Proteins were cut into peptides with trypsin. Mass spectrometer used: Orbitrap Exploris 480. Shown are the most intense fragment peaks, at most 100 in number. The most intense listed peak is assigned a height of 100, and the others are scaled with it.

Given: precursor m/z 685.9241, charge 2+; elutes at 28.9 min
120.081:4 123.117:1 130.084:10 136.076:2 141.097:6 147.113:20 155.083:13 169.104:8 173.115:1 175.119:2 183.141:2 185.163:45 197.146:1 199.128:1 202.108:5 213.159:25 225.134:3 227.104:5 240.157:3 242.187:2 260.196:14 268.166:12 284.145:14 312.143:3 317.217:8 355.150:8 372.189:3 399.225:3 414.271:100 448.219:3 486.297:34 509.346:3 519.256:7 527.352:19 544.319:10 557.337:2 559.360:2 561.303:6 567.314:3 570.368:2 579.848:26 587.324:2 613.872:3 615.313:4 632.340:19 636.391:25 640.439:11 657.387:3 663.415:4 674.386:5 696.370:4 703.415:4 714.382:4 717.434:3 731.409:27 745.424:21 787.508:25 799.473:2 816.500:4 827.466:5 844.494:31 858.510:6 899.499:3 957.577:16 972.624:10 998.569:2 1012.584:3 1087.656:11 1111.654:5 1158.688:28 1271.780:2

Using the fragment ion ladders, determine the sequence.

The precursor is at m/z 685.9241, its charge is 2+, and its neutral mass is 1369.834 Da.

Reading from the C-terminal end, the y series starts at water plus a proton (19.018):
y1 147.113: +128.095 = K
y2 260.196: +113.083 = L/I
y3 317.217: +57.021 = G
y4 414.271: +97.054 = P
y5 527.352: +113.081 = L/I
y6 640.439: +113.087 = L/I
y7 787.508: +147.069 = F
y8 972.624: +185.116 = K(+57.02)
y9 1087.656: +115.032 = D
y10 1158.688: +71.032 = A
y11 1271.780: +113.092 = L/I
From the final y ion to the full peptide (MH+): 99.06 = V

Reading the b ions from the N-terminus, with a proton (1.007) as the start:
b2 213.159: +212.152 = a gap consistent with L/I + V
b ion 399.225: +186.066 = a gap consistent with W, or A + D, or E + G
b ion 731.409: +332.184 = a gap (residues unknown)
b ion 844.494: +113.085 = L/I
b ion 957.577: +113.083 = L/I
b ion 1111.654: +154.077 = a gap consistent with G + P
Beyond the last b ion, up to the whole peptide (MH+, less water): 241.18 = a gap consistent with K + L/I

The peptide matched here is VLADK(cam)FIIPGLK; its mass is calculated as 1369.833 Da. These steps cannot tell L from I.

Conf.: 90%
Interpreted peaks: 147.113 y1; 260.196 y2; 317.217 y3; 414.271 y4; 527.352 y5; 640.439 y6; 787.508 y7; 972.624 y8; 1087.656 y9; 1158.688 y10; 579.848 y10^2; 1271.780 y11; 636.391 y11^2; 213.159 b2; 399.225 b4; 731.409 b6; 844.494 b7; 957.577 b8; 1111.654 b10; 130.084 y1-NH3; 242.187 y2-H2O; 567.314 b5-NH3; 714.382 b6-NH3; 827.466 b7-NH3; 185.163 a2; 703.415 a6; 816.500 a7; 155.083 int(PG); 268.166 int(IPG); 372.189 int(ADK(cam)); 448.219 int(DK(cam)F); 519.256 int(ADK(cam)F); 559.360 int(K(cam)FII); 561.303 int(DK(cam)FI); 120.081 immonium F